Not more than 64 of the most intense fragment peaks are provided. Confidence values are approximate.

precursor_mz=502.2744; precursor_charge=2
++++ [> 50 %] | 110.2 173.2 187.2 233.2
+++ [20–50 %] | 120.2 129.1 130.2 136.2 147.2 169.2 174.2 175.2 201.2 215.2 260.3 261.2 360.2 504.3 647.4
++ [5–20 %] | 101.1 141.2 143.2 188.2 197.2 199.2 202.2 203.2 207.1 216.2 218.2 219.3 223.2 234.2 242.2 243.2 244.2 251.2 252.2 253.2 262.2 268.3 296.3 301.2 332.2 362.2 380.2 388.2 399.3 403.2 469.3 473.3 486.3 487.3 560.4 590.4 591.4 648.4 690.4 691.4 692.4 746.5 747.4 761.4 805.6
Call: SLLTADANAK
ID confidence: 90%
Also possible: -
Chemical formula: C42H74N12O16 | Theoretical neutral mass: 1002.5346 Da | Precursor mass error: -0.3 ppm | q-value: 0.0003 | Source protein: Aconitate hydratase, mitochondrial (408446, A0A7M7R2P2) | Protein positions: 330-339 | Order not fixed by the main ion series: S1-L2, T4-A5
Marked peaks: y1 at 147.2, y2 at 218.2, y3 at 332.2, y4 at 403.2, y7 at 690.4, b2 at 201.2, b5 at 486.3, y1-H2O at 129.1, b3-H2O at 296.3, a2 at 173.2

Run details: In terms of species, the sample is from Apis mellifera. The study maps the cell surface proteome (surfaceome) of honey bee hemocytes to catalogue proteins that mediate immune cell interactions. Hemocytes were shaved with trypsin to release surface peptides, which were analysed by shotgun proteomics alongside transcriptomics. Experimental condition: material: hemocytes; extract: cell-surface tryptic shaving peptides. The proteins underwent trypsin digestion. Instrument used: Orbitrap Exploris 240. Fragmentation used: HCD. Expect fragment mass errors of up to 0.5 m/z.